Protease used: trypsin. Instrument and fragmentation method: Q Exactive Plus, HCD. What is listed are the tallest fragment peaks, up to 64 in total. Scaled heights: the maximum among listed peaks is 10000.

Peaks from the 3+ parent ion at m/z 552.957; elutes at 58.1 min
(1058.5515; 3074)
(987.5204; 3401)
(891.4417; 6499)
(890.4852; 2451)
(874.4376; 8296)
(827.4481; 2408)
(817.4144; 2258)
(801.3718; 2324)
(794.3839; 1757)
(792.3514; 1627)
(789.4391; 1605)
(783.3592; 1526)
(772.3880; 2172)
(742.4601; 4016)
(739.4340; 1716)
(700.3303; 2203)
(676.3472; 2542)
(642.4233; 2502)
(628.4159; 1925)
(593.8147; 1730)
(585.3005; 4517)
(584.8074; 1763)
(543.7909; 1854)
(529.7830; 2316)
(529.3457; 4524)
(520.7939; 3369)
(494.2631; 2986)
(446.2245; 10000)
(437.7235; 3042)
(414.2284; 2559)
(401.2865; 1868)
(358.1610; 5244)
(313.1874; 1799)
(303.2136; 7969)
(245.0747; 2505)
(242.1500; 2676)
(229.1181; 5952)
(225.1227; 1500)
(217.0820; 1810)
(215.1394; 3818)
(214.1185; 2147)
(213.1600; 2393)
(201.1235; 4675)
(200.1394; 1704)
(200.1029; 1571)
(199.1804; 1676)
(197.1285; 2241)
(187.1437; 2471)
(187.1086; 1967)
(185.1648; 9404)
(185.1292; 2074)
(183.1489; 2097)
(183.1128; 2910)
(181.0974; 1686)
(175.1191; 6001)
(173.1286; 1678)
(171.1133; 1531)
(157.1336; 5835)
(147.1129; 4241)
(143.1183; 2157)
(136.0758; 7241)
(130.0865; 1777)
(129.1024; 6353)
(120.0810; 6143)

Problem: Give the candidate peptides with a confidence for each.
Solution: LDEIQALGGNDLDKR (99%)

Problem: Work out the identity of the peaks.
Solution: y1 at 175.12, a2 at 201.12, b2 at 229.12, internal-ALG at 242.15, y2 at 303.21, internal-IQA at 313.19, b3 at 358.16, y8^2 at 437.72, y9^2 at 494.26, y10^2 at 529.78, y11-H2O^2 at 584.81, y11-NH3^2 at 585.30, y11^2 at 593.81, y14^2 at 772.39, y7 at 817.41, y8 at 874.44, y9 at 987.52, y10 at 1058.55
Further peaks fit a co-eluting peptide: TTRDPETLNVQILR (3+), giving y3 at 401.29, y4 at 529.35, y5 at 628.42, b6 at 700.33, y6 at 742.46, b7 at 801.37